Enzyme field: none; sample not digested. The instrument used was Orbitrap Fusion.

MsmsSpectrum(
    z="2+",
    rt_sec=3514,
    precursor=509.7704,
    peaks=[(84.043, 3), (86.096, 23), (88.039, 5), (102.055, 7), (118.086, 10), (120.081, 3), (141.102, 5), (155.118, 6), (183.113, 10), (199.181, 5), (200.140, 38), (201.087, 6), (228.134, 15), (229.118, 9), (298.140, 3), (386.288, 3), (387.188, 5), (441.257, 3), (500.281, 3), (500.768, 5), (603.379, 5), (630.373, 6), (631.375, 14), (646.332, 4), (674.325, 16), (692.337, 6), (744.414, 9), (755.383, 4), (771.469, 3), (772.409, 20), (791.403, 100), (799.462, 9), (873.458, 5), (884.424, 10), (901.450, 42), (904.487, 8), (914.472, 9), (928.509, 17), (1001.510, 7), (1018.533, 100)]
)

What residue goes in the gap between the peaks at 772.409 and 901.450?
Difference 129.041, in line with glutamate (E) (residue mass 129.043).

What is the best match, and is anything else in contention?
1. NIGRSPFEV [near certain]

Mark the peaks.
imm E-H2O	84.04
imm L/I	86.10
imm E	102.06
y1	118.09
imm F	120.08
a2	200.14
b2	228.13
y2-H2O	229.12
b4	441.26
parent-H2O(2+)	500.77
a7	744.41
b7-NH3	755.38
b7	772.41
y7	791.40
a8	873.46
b8-NH3	884.42
b8	901.45
y8	904.49
parent	1018.53

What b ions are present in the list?
b2, b4, b7 and b8.

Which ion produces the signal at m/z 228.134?
m/z 228.134 is identified as b2, representing the first 2 residues (NI), charge 1+.

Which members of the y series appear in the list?
y1, y7 and y8.

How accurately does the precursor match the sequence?
Using the theoretical m/z of 509.7694, one obtains an error of +1.9 ppm.